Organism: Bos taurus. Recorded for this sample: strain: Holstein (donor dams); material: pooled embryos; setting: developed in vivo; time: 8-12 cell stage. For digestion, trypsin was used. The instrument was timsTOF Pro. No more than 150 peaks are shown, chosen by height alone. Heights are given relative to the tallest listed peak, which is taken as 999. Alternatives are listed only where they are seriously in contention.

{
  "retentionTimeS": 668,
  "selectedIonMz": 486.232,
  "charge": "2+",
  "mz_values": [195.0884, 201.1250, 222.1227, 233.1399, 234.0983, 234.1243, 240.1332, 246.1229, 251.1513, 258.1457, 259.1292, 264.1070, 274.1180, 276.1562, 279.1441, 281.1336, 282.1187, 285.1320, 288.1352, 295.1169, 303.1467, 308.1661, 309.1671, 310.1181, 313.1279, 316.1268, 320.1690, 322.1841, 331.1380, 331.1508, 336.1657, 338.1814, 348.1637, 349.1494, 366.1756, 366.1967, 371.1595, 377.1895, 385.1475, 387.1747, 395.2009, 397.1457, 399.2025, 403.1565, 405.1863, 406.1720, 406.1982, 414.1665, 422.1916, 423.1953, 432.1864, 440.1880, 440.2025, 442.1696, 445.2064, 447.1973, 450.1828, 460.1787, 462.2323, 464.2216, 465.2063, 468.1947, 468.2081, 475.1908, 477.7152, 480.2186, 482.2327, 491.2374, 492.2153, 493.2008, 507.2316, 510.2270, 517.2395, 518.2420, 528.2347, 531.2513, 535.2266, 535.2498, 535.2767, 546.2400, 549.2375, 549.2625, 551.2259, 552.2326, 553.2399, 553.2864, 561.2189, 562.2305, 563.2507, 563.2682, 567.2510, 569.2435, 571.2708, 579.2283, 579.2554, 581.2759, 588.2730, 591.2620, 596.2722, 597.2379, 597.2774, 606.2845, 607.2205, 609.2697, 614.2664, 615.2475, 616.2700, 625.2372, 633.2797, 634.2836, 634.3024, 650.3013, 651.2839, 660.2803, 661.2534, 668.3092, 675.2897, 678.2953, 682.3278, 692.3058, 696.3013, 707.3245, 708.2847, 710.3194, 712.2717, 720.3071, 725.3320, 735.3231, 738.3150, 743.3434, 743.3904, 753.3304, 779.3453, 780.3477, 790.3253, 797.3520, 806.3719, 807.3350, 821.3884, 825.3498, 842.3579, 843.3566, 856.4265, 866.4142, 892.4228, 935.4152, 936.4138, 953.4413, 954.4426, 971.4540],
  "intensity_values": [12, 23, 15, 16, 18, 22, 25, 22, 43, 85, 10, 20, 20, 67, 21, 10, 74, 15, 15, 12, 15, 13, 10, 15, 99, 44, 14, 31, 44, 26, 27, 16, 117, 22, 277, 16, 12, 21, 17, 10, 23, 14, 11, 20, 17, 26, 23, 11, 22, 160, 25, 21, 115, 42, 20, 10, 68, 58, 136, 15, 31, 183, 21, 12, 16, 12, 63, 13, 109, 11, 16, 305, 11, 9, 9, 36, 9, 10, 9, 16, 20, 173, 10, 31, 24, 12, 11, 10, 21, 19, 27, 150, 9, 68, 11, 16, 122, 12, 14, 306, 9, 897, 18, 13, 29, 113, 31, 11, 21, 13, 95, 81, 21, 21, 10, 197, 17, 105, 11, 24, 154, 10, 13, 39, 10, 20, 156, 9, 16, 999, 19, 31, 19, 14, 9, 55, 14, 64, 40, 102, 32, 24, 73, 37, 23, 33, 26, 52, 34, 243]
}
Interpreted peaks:
y(2) +EK	276.1562
y(3) +W	462.2323
y(4) +S	549.2625
y(5) +G	606.2845
y(6) +H	743.3434
y(7) +L	856.4265
b(3) +DLH	366.1756
b(4) +G	423.1953
b(5) +S	510.2270
b(6) +W	696.3013
b(7) +E	825.3498
y(2)-H2O	258.1457
y(2)-NH3	259.1292
y(3)-NH3	445.2064
y(4)-H2O	531.2513
y(5)-H2O	588.2730
y(6)-H2O	725.3320
b(3)-H2O	348.1637
b(4)-H2O	405.1863
b(5)-H2O	492.2153
b(6)-H2O	678.2953
b(7)-H2O	807.3350
a(2)	201.1250
a(3)	338.1814
a(4)	395.2009
a(5)	482.2327
a(6)	668.3092
a(7)	797.3520
p-NH3^2+	477.7152
p	971.4540
HG internal	195.0884
SW-CO internal	246.1229
LH internal	251.1513
HGS-H2O internal	264.1070
SW internal	274.1180
HGS internal	282.1187
WE-CO internal	288.1352
GSW-H2O internal	313.1279
WE internal	316.1268
GSW internal	331.1380
SWE-H2O internal	385.1475
SWE internal	403.1565
GSWE internal	460.1787
HGSW internal	468.1947
Peptide: DLHGSWEK
Conf.: very high, 99%
Modified residues: none; Formula: C43H62N12O14; Monoisotopic mass: 970.4508 Da; Cleavages seen: 7 of 7; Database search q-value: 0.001; Precursor neutral mass: 970.449 Da; Cleavage: one end was not made by the enzyme; Order not fixed by the main ion series: none